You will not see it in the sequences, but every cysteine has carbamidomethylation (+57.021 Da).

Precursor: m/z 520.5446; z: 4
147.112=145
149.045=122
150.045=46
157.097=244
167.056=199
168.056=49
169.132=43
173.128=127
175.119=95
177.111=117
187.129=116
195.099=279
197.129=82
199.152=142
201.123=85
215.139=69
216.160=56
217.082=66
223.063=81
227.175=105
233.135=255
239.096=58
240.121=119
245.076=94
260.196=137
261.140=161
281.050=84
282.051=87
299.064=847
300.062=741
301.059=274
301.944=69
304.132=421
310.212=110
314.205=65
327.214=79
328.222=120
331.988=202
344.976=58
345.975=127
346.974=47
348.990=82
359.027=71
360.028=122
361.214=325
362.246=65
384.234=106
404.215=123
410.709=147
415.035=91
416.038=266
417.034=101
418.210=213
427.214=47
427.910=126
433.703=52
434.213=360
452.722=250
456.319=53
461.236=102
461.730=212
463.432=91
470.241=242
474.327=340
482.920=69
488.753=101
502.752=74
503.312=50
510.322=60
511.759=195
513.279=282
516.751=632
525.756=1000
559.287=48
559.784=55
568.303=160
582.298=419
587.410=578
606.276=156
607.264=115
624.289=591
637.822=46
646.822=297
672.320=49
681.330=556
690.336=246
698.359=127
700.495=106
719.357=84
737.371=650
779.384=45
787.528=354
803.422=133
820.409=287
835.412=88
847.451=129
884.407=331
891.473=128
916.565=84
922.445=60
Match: RGLGEAGGHSQIESILITIK - high, 99%
Mods: none
Chemical formula: C90H155N27O29
Calculated mass: 2078.1484 Da
Matched intensity: 37%
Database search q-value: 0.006
Protein match: Mucin-2 (Muc2, Q80Z19)
Residues whose order the peaks leave open: R1-L3, A6-G8, I17-T18
Fragment assignments: 147.112 [y_1], 260.196 [y_2], 310.212 [LIT-H2O internal], 314.205 [SIL internal], 327.214 [b_3], 328.222 [LIT internal], 384.234 [b_4], 418.210 [b_9^2+], 452.722 [b_10-H2O^2+], 456.319 [y_4-H2O], 461.730 [b_10^2+], 474.327 [y_4], 513.279 [b_5], 516.751 [b_11-H2O^2+], 525.756 [b_11^2+], 582.298 [b_12^2+], 587.410 [y_5], 637.822 [b_13-H2O^2+], 646.822 [b_13^2+], 681.330 [b_8-NH3], 690.336 [b_14^2+], 698.359 [b_8], 700.495 [y_6], 787.528 [y_7], 803.422 [b_16^2+], 835.412 [b_9], 916.565 [y_8], 922.445 [b_10]

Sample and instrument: Sample organism: Mus musculus. Protease used: trypsin. The mass spectrometer was Q Exactive HF.